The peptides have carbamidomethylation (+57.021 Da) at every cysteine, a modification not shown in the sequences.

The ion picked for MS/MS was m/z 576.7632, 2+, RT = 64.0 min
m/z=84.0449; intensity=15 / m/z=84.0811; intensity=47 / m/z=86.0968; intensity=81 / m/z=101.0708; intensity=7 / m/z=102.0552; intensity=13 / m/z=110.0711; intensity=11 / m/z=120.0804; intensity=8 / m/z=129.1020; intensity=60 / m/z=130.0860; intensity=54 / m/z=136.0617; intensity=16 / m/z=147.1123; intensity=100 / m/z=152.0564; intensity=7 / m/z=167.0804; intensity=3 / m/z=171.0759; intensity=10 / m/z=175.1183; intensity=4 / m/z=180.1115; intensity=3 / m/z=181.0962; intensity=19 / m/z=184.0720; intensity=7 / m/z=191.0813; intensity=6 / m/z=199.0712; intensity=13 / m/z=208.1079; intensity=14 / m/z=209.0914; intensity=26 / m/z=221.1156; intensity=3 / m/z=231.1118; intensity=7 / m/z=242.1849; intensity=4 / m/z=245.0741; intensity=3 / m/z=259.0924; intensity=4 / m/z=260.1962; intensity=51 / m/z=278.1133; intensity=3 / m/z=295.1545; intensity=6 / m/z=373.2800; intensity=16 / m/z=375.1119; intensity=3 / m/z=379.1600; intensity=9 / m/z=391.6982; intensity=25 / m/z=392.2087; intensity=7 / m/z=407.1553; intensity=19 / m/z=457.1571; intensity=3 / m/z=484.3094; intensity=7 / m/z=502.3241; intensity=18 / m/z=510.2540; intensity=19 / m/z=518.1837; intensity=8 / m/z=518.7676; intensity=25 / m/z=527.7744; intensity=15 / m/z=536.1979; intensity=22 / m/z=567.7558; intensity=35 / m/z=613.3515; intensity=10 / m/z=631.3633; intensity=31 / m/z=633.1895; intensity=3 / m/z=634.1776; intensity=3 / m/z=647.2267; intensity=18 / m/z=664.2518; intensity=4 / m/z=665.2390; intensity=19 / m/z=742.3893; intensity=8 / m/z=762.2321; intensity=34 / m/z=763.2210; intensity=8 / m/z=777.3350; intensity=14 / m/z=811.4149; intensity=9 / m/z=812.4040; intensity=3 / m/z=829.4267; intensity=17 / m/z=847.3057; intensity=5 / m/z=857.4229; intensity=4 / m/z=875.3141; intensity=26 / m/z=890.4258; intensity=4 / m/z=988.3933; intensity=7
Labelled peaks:
y_1 +K	147.1123
y_2 +I	260.1962
y_3 +I	373.2800
y_4 +E	502.3241
y_5 +E	631.3633
y_1-H2O	129.1020
y_1-NH3	130.0860
y_2-H2O	242.1849
y_4-H2O	484.3094
y_5-H2O	613.3515
y_6-H2O	742.3893
y_7-H3PO4	829.4267
b_2-H2O	208.1079
b_2-NH3	209.0914
b_5-H2O	633.1895
b_5-NH3	634.1776
b_6-H2O	762.2321
b_6-NH3	763.2210
b_7-H2O	875.3141
b_8-H2O	988.3933
a_1	101.0708
precursor-H3PO4^2+	527.7744
precursor-H2O^2+	567.7558
EE internal	259.0924
Imm-E-H2O	84.0449
Imm-K-NH3	84.0811
Imm-L/I	86.0968
Imm-E	102.0552
Leading candidate: QPS(ph)EEEIIK (prob. 99%)
Formula: C46H78N11O21P
Error: +0.6 ppm
Intensity explained: 67%
Backbone bonds with an ion: 5 of 8
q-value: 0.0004
Order not shown by the fragments: Q1-E4

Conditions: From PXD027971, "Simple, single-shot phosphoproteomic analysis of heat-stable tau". Species listed for the study: Macaca mulatta and Rattus norvegicus. The sample: material: dorsolateral prefrontal cortex; time: 19.5 years of age; age group: aged, low tau phosphorylation; extract: heat-stable fraction, TiO2 phosphopeptide enrichment. Digested with trypsin. The data come from Q Exactive.